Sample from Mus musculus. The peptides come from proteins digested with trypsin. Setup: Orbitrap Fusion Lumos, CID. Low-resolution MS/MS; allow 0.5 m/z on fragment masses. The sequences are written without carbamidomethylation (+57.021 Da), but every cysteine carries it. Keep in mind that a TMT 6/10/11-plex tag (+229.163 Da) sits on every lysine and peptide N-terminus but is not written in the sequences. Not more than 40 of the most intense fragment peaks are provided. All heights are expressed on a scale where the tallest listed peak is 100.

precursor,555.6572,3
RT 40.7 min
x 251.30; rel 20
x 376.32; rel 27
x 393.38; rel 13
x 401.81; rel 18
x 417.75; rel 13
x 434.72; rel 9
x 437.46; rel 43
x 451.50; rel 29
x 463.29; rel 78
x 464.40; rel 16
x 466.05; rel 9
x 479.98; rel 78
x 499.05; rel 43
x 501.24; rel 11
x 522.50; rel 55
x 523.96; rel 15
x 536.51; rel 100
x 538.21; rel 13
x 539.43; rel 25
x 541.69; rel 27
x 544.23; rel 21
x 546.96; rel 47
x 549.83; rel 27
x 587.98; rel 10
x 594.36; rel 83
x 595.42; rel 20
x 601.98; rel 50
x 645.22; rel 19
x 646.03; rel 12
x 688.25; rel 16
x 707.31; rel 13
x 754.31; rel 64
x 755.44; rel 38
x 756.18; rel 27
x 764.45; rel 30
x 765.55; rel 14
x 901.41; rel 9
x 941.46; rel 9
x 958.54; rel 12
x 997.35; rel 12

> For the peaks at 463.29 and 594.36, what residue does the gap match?
Observed 131.07, residue mass 131.04, matched to methionine (M).

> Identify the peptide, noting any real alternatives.
RDFGPVGIMSK (prob. 99%)

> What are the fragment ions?
| m/z | ion |
|---|---|
| 251.30 | b2²⁺ |
| 376.32 | y1 |
| 401.81 | b5²⁺ |
| 451.50 | b6²⁺ |
| 463.29 | y2 |
| 464.40 | y2 isotope |
| 479.98 | b7²⁺ |
| 501.24 | b2 |
| 536.51 | b8²⁺ |
| 549.83 | precursor-H2O³⁺ |
| 594.36 | y3 |
| 595.42 | y3 isotope |
| 601.98 | b9²⁺ |
| 645.22 | b10²⁺ |
| 707.31 | y4 |
| 764.45 | y5 |
| 765.55 | y5 isotope |
| 901.41 | b6 |
| 958.54 | b7 |

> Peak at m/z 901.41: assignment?
The identity of the m/z 901.41 peak is b6: the first 6 residues (RDFGPV), charge 1+.

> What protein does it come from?
Cytochrome P450 3A11 (Cyp3a11, Q64459), residues 106 to 116.